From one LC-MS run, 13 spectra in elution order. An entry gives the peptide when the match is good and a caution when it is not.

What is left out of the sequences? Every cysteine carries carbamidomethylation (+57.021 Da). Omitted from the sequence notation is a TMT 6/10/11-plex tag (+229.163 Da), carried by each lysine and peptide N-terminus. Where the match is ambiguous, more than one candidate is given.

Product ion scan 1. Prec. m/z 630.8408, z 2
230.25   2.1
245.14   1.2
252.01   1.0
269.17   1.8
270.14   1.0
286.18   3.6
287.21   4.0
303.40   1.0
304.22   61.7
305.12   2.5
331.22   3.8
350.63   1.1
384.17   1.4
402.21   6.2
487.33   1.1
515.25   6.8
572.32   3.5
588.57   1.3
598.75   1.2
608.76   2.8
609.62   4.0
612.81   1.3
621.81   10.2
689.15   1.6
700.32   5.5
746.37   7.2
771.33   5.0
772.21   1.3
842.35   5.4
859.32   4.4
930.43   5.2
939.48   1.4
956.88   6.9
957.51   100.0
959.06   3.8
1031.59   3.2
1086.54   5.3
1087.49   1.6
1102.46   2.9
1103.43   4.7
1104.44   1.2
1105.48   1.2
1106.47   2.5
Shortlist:
#1 TADALANAER (45%)
Marked peaks: y2-H2O = 286.18; y2-NH3 = 287.21; y2 = 304.22; b1 = 331.22; b2 = 402.21; precursor-H2O 2+ = 621.81; y8-NH3 = 842.35; y8 = 859.32; y9 = 930.43; b8-H2O = 939.48; b8 = 957.51; b9 = 1086.54; b9 isotope = 1087.49

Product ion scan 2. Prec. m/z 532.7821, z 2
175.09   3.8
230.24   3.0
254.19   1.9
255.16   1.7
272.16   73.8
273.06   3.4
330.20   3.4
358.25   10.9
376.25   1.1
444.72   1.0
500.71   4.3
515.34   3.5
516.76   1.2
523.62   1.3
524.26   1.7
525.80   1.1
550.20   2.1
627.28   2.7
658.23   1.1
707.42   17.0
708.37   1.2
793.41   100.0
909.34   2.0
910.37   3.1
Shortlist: no reliable match

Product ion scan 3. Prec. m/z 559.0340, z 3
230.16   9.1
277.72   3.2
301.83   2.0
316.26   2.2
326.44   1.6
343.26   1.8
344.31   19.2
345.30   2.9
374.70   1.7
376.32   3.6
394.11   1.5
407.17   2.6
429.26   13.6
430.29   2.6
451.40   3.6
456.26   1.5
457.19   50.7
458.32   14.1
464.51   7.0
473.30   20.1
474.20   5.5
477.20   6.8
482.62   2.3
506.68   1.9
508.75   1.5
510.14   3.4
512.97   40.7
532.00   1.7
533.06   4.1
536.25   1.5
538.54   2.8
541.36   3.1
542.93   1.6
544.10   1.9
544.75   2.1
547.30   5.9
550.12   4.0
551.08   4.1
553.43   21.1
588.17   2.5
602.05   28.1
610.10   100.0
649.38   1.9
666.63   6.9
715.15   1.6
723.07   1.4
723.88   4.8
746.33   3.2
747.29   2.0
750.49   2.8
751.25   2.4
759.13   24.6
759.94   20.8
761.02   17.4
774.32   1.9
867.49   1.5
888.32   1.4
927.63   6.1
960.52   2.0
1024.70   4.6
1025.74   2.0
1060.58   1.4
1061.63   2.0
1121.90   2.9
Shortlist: no confident match

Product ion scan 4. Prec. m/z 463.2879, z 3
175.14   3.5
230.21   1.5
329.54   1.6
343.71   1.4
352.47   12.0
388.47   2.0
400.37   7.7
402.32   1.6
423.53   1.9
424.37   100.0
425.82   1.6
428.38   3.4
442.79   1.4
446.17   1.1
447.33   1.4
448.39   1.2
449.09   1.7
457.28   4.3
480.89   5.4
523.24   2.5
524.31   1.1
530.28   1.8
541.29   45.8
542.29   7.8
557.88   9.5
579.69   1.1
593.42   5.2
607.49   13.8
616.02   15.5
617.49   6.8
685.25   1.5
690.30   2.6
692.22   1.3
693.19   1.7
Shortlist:
#1 LLEYVIPVGR (55%)
Marked peaks: y1 = 175.14; b5 2+ = 424.37; b6 2+ = 480.89; y9 2+ = 523.24; y5 = 541.29; y5 isotope = 542.29; b9 2+ = 607.49

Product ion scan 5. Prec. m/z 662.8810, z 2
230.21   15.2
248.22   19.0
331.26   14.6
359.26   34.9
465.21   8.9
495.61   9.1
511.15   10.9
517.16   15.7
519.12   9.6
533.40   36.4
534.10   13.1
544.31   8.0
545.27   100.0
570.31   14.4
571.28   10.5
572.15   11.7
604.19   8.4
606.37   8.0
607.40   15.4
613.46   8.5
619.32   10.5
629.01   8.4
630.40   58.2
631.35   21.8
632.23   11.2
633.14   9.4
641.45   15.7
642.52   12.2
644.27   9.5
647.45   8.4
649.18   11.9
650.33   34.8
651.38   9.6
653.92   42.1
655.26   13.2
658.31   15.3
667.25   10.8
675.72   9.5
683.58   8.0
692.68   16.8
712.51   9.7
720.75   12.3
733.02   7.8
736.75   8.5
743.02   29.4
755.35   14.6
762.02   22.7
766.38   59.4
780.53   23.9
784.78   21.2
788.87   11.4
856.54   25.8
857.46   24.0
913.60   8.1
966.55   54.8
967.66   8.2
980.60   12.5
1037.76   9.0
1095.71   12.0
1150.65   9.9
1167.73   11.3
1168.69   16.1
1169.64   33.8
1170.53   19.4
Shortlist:
#1 EWLPPQGLR (90%)
Calculated monoisotopic mass: 1323.7502 Da
Protein: DNA damage-binding protein 1 (PAPYR_6140, A0ABQ8UL21)
Protein positions: 509-517
Marked peaks: a1 = 331.26; b1 = 359.26; b2 = 545.27; y5 = 570.31; a3 = 630.40; y6-NH3 = 650.33; y6-NH3 isotope = 651.38; precursor-H2O 2+ = 653.92; b3 = 658.31; y6 = 667.25; b4 = 755.35; y7 = 780.53; y8 = 966.55; y8 isotope = 967.66; b6 = 980.60; b8 = 1150.65

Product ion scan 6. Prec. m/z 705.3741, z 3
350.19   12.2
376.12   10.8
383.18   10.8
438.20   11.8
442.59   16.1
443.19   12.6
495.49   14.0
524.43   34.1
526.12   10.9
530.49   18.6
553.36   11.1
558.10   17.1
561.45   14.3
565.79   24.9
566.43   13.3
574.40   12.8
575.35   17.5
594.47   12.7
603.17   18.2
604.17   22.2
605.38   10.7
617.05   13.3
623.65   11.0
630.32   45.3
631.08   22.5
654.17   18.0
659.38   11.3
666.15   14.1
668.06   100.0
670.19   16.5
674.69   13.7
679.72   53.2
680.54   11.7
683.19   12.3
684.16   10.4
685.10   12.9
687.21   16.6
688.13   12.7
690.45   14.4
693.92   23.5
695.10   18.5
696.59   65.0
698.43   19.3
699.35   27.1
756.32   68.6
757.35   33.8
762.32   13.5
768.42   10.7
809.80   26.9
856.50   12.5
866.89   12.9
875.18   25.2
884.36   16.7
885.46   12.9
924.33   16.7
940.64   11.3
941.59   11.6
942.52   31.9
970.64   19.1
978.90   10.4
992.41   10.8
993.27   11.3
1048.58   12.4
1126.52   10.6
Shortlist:
#1 TLCSALLAMDAQNLAHR (40%)
Marked peaks: y3 = 383.18; b8 2+ = 530.49; b3 = 604.17; b11-H2O 2+ = 679.72; precursor-H2O 3+ = 699.35; y14 2+ = 756.32; b5 = 762.32; b13 2+ = 809.80; y8 = 924.33; b16 2+ = 970.64; y10 = 1126.52

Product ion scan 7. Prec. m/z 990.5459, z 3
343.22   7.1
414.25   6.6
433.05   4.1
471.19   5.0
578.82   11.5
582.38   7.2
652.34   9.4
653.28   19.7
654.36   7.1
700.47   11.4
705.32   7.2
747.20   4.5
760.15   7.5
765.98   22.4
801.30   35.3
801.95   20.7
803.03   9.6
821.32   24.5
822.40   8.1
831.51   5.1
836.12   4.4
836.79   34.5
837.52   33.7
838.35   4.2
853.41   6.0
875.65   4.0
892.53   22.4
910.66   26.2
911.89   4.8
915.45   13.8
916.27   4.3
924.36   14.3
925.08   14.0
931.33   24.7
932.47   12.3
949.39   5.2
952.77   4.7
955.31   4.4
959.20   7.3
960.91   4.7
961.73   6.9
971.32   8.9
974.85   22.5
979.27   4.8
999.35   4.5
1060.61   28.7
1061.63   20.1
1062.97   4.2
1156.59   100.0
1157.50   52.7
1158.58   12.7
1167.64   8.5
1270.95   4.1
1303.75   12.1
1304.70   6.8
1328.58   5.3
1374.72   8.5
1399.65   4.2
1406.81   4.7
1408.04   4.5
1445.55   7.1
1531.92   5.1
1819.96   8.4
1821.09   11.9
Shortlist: no confident match

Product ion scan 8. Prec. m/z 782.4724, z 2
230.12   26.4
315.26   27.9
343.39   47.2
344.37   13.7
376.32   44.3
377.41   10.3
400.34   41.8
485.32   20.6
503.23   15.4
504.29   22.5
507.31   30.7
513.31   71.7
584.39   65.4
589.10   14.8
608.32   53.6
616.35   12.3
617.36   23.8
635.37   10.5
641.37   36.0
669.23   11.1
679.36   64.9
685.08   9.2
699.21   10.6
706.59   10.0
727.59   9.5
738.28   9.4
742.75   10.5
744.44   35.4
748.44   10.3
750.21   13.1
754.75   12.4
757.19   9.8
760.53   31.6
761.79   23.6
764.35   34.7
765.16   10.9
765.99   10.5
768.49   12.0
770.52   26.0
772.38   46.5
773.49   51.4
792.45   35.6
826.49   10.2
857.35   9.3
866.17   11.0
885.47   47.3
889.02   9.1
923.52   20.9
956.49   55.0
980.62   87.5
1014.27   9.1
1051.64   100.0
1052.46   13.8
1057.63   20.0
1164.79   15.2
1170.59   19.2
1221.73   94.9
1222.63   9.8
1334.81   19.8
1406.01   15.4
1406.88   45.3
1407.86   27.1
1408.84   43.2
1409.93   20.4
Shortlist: unassigned

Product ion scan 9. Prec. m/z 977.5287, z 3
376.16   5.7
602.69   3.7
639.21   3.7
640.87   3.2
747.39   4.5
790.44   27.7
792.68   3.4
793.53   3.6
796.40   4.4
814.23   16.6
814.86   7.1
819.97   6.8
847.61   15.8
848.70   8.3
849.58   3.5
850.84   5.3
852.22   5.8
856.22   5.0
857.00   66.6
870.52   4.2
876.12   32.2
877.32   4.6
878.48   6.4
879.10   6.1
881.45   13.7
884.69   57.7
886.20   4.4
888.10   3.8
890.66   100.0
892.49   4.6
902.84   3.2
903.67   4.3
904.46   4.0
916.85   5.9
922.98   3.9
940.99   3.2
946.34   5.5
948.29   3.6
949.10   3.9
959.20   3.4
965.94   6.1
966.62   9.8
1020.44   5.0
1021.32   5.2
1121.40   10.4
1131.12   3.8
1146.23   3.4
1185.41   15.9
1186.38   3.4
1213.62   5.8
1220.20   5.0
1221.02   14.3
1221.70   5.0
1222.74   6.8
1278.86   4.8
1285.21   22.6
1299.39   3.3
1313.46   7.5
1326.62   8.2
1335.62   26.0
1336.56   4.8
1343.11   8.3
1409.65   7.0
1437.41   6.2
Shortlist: unidentified

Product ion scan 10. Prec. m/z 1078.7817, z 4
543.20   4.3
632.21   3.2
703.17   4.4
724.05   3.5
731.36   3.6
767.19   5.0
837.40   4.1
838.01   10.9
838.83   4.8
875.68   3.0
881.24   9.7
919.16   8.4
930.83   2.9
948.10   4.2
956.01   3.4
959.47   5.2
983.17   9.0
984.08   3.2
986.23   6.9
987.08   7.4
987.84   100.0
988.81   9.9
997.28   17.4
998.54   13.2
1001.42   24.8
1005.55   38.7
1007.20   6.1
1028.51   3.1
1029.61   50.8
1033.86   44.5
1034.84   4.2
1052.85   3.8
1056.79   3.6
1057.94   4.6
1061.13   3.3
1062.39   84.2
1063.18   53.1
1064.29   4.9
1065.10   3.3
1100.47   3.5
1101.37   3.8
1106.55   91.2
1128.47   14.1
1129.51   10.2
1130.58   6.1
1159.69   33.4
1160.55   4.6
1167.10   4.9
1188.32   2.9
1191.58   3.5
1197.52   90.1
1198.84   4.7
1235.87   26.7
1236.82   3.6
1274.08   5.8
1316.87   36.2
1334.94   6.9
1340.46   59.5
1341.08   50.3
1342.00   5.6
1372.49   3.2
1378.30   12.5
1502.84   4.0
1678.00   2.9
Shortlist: not identified

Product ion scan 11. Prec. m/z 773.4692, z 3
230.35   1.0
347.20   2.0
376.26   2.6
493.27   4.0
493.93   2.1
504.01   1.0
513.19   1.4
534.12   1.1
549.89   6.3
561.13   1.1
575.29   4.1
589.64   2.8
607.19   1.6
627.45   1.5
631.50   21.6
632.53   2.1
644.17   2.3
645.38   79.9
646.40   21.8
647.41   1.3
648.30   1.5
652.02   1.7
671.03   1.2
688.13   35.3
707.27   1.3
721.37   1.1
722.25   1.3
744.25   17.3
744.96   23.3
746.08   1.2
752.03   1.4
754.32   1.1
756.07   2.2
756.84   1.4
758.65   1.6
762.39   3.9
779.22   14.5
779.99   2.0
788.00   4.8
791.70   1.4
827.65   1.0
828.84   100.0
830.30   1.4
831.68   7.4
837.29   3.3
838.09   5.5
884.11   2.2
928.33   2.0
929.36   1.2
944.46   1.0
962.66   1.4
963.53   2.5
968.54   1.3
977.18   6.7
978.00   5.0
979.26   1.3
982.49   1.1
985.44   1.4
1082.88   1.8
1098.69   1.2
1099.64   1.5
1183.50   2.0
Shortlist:
#1 FVVPQNALYLLSVPTAK (99%)
Calculated monoisotopic mass: 2317.3815 Da
Protein: A-factor-processing enzyme (PAPYR_3799, A0ABQ8ULK8)
Protein positions: 588-604
Marked peaks: y1 = 376.26; b8 2+ = 549.89; b3 = 575.29; b9 2+ = 631.50; y4 = 645.38; y4 isotope = 646.40; b10 2+ = 688.13; y5 or b11 2+ = 744.25; b12-H2O 2+ = 779.22; b12 2+ = 788.00; b13-H2O 2+ = 828.84; y6 = 831.68

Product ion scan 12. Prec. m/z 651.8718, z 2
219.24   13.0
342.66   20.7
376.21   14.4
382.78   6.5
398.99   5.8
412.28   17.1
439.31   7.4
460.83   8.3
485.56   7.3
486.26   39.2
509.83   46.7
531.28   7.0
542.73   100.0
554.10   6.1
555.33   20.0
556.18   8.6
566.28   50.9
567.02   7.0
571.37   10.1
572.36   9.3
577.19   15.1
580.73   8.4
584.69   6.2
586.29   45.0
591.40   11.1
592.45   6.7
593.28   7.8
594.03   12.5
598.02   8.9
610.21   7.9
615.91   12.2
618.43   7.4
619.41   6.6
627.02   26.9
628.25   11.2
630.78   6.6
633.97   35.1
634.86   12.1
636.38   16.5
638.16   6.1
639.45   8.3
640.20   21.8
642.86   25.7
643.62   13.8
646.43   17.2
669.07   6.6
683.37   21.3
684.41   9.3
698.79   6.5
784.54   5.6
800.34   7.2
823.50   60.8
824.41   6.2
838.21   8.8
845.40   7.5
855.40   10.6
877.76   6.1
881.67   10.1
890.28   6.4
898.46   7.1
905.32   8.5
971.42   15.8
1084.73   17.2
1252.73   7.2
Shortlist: no confident match

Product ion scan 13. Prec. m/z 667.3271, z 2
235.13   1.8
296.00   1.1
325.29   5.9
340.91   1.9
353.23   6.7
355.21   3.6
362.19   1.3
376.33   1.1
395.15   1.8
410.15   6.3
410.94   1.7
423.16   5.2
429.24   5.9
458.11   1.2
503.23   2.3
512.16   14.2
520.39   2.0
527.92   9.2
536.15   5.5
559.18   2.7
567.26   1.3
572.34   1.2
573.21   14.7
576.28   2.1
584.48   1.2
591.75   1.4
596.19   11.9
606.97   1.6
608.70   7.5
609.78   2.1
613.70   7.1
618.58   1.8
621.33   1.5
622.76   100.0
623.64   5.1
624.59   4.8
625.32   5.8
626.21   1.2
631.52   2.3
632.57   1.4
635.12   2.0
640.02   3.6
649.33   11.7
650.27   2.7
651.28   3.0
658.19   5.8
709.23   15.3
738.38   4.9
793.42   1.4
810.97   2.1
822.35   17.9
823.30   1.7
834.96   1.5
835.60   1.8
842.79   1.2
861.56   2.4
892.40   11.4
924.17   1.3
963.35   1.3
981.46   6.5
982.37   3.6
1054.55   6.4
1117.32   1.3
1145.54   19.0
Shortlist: none found

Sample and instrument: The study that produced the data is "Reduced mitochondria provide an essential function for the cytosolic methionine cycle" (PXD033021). Species of origin: Paratrimastix pyriformis. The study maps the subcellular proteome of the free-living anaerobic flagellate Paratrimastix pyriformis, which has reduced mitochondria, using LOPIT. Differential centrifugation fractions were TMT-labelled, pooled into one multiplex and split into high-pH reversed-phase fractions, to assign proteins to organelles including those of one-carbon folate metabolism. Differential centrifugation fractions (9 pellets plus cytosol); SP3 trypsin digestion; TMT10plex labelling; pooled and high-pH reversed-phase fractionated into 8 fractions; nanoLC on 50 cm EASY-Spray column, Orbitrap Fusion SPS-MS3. Sample conditions: material: cells; tmt channels: differential centrifugation subcellular fractions (LOPIT). enzyme=trypsin. Mass spectrometer Orbitrap Fusion, fragmentation CID. Fragments were measured at unit resolution, so match them within 0.5 m/z.